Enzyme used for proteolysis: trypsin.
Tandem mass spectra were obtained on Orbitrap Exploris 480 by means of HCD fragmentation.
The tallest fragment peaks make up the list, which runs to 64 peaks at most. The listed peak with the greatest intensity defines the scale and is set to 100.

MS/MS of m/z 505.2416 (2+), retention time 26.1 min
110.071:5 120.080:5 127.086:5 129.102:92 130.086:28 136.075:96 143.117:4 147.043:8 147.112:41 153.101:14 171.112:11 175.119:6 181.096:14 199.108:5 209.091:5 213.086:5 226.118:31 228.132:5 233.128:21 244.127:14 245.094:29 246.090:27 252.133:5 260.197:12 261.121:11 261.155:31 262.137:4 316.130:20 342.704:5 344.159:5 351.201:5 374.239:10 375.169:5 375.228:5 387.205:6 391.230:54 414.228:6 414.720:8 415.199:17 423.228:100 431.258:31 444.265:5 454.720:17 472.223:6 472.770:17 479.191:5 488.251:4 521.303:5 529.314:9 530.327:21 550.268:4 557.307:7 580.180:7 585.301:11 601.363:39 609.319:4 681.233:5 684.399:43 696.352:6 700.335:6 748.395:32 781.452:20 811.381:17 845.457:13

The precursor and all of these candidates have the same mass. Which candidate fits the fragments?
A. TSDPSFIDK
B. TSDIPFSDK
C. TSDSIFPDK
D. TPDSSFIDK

Answer: D
b and y ions matched in the spectrum: 5 for A, 3 for B, 3 for C and 8 for D.

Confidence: high
What each peak is: y1+ +K = 147.112, y2+ +D = 262.137, y3+ +I = 375.228, y5+ +SF = 609.319, y6+ +S = 696.352, y7+ +D = 811.381, y8++ +P = 454.720, b2+ +TP = 199.108, y1-H2O+ = 129.102, y1-NH3+ = 130.086, y2-H2O+ = 244.127, b2-H2O+ = 181.096, a2+ = 171.112, Imm-F = 120.080
Further peaks fit a co-eluting peptide: YPM[+15.9949]AVGLNK, 2+, precursor 504.76. Ions: b2+ = 261.121, y2+ = 261.155, y3+ = 374.239, y4+ = 431.258, b4+ = 479.191, y5+ = 530.327, y6+ = 601.363, y7+ = 748.395